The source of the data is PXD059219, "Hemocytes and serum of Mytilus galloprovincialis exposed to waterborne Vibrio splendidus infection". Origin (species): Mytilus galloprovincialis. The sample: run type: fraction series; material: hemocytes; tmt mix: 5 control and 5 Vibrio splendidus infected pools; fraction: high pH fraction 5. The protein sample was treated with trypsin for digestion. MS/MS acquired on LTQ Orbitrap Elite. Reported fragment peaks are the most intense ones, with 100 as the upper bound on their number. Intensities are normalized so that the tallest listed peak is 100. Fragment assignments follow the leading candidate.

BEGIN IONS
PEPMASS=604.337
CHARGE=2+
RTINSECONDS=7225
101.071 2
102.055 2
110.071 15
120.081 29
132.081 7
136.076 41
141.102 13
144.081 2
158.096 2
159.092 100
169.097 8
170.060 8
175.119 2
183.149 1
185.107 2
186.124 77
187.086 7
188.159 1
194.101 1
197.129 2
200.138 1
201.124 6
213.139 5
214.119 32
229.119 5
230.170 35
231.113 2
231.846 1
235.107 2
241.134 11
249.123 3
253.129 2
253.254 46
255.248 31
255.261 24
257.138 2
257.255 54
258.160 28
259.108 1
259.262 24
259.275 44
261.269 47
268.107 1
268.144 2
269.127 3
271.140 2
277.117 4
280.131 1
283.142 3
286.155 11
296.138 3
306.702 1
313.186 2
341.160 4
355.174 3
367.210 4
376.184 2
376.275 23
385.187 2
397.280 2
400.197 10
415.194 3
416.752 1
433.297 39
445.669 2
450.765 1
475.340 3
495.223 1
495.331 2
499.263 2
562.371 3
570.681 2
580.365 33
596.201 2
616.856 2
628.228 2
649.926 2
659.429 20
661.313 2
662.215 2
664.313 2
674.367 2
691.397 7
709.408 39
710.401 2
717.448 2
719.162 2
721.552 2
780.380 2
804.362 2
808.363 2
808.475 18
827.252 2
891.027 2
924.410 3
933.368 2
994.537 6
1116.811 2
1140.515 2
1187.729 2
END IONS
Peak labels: 376.275 [y1 +K[TMT6plex]]; 433.297 [y2 +G]; 580.365 [y3 +F]; 709.408 [y4 +E]; 808.475 [y5 +V]; 214.119 [b2 +NV]; 400.197 [b3 +W]; 499.263 [b4 +V]; 691.397 [y4-H2O]; 186.124 [a2]; 376.184 [int. VEF]; 415.194 [int. WVE]; 102.055 [imm(E)]; 120.081 [imm(F)]; 159.092 [imm(W)]; 230.170 [cleaved tag]
Peptide: NVWVEFGK[TMT6plex] [99%]
Molecular formula: C55[13C]4H87N12[15N]O14; Monoisotopic mass: 1206.6600 Da; Measured neutral mass: 1206.659 Da; Order taken from the database: N1-V2